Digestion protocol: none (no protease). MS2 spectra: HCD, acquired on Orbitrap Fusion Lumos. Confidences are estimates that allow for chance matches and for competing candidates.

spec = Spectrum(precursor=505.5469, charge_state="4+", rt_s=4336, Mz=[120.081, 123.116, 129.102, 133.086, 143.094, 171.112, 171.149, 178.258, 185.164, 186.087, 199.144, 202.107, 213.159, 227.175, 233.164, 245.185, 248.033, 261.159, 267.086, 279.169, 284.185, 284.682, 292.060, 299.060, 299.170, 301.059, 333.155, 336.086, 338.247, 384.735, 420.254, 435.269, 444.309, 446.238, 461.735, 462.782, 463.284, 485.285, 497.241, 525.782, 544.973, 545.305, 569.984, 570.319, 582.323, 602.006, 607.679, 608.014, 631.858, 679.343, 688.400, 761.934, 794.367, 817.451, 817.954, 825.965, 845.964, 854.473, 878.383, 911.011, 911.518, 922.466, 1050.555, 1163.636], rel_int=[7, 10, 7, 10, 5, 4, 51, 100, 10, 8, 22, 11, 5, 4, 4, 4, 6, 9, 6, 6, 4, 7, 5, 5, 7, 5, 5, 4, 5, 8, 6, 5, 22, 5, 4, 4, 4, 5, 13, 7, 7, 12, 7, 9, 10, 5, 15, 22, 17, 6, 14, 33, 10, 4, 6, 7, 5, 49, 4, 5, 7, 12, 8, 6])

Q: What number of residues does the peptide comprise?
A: 17 amino acid residues.

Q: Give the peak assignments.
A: 435.269 y3 +LFR, 679.343 y5 +ED, 794.367 y6 +D, 922.466 y7 +K, 461.735 y7^2+, 1050.555 y8 +K, 525.782 y8^2+, 1163.636 y9 +L, 582.323 y9^2+, 631.858 y10^2+ +V, 688.400 y11^2+ +L, 761.934 y12^2+ +F, 825.965 y13^2+ +Q, 854.473 y14^2+ +G, 569.984 y14^3+, 911.011 y15^2+ +L, 607.679 y15^3+, 199.144 b2 +VV, 817.451 y13-17^2+, 845.964 y14-17^2+, 171.149 a2, 171.112 internal LG, 185.164 internal VL-28, 186.087 internal GQ, 213.159 internal VL, 233.164 internal FL-28, 261.159 internal FL, 299.170 internal LGQ, 333.155 internal GQF, 446.238 internal LGQF, 120.081 imm(F), 570.319 y14^3+ M+1, 608.014 y15^3+ M+1, 817.954 y13-17^2+ M+1, 911.518 y15^2+ M+1

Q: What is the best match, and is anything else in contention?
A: VVLGQFLVLKKDEDLFR
Est. probability: 99%